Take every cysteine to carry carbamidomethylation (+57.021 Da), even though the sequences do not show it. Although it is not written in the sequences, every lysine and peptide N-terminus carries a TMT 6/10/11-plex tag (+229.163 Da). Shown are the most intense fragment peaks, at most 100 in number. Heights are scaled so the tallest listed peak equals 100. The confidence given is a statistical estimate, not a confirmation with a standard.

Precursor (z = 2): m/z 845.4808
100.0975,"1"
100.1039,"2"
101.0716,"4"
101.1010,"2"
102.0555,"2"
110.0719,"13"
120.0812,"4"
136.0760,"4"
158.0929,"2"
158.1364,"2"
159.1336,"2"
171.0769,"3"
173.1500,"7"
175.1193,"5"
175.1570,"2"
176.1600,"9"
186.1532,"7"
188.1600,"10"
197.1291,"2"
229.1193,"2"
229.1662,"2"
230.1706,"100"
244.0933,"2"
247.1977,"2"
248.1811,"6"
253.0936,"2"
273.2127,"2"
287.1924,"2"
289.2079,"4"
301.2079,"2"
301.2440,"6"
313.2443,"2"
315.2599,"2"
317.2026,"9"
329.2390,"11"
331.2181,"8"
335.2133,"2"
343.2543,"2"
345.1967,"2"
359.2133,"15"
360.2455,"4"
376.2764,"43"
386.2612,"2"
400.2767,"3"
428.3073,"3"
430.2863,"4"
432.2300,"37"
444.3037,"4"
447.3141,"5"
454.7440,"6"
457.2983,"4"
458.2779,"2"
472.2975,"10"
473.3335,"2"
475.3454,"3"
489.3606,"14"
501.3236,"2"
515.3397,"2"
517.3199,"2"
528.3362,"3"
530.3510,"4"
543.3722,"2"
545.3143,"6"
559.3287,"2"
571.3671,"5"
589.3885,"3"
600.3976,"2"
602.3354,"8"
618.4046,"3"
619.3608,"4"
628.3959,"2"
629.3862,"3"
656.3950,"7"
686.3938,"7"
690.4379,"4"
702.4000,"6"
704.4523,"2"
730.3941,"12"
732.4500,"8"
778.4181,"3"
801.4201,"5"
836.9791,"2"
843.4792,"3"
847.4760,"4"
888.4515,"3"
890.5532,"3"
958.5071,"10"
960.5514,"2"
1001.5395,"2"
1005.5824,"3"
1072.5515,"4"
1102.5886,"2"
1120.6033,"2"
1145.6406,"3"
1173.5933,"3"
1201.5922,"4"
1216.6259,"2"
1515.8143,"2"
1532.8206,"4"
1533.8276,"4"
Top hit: SDLGQLDNEIK
Certainty: confident
Alternative assignments: none
Mods: only the fixed ones
Formula: C67[13C]8H126N16[15N]2O25
Calculated mass: 1688.9351 Da
Error: +7.1 ppm
Share of listed intensity explained: 51%
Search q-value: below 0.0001
Protein: Microtubule-actin cross-linking factor 1, isoforms 1/2/3/4 (Macf1, Q9QXZ0)
Protein positions: 4695-4705
Organism: Mus musculus
Measured neutral mass: 1688.947 Da
Identified fragments:
101.07  Imm-Q
102.06  Imm-E
230.17  cleaved tag
289.21  a_1+
317.20  b_1+
376.28  y_1+
432.23  b_2+
489.36  y_2+
517.32  a_3+
545.31  b_3+
600.40  y_3-H2O+
602.34  b_4+
618.40  y_3+
702.40  a_5+
730.39  b_5+
732.45  y_4+
843.48  b_6+
847.48  y_5+
958.51  b_7+
960.55  y_6+
1072.55  b_8+
1145.64  y_8+
1173.59  a_9+
1201.59  b_9+

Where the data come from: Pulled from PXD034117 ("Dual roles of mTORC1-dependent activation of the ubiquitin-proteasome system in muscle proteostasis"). Sample origin: Mus musculus. Conditions of this sample: material: skeletal muscle. Proteins were digested with trypsin. The measurements were made on Q Exactive HF.